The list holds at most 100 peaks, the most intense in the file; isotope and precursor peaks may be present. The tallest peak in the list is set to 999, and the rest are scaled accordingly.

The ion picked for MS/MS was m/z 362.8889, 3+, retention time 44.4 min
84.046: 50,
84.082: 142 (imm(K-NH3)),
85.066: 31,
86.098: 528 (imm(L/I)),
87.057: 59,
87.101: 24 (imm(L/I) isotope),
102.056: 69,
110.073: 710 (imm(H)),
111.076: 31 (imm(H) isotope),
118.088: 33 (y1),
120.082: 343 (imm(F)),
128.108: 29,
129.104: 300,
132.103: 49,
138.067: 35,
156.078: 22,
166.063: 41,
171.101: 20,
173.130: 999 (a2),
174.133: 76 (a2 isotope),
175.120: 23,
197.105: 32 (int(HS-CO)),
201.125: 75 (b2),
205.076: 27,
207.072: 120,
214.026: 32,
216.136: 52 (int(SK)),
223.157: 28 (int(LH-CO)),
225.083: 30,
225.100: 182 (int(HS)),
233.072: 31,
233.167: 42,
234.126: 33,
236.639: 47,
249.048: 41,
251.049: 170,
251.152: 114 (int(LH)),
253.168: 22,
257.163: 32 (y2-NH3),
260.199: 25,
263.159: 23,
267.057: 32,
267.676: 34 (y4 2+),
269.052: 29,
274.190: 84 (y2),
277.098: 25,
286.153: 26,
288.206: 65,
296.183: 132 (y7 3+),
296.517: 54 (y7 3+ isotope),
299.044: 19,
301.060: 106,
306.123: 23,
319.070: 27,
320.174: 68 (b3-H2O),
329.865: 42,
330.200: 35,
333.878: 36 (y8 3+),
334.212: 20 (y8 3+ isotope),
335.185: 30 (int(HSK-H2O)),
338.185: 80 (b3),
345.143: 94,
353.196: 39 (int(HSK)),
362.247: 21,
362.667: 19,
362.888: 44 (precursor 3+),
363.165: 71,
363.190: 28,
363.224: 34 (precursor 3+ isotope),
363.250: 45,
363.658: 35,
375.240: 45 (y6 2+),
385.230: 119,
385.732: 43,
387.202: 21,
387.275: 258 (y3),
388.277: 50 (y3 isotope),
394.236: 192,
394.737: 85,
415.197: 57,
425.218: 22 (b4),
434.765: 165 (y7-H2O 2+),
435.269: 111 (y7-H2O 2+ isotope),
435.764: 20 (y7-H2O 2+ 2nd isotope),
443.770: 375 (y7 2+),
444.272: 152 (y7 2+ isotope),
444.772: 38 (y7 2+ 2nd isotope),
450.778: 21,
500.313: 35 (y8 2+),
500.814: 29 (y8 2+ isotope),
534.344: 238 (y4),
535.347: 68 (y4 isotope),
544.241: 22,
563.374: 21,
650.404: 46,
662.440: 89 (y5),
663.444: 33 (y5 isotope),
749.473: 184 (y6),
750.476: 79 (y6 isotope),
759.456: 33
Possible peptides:
1. SLHSKFIRV, 85%
2. SLHSKLFRV, 10%
The fragments do not clearly separate these candidates.
Mods: none | Elemental formula: C50H83N15O12 | Calculated monoisotopic mass: 1085.6346 Da | Precursor error: +9.5 ppm | Intensity explained: 69% | Protein: Forkhead box protein O1 (FOXO1, Q12778) | Order not shown by the fragments: none

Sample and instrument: The sample originates from Homo sapiens. Recorded for this sample: strain: HAP1; material: cultured cells; extract: HLA class I immunopeptides (W6/32 immunoprecipitation). Digestion enzyme: none used. Precursors were fragmented using HCD; instrument: Q Exactive HF.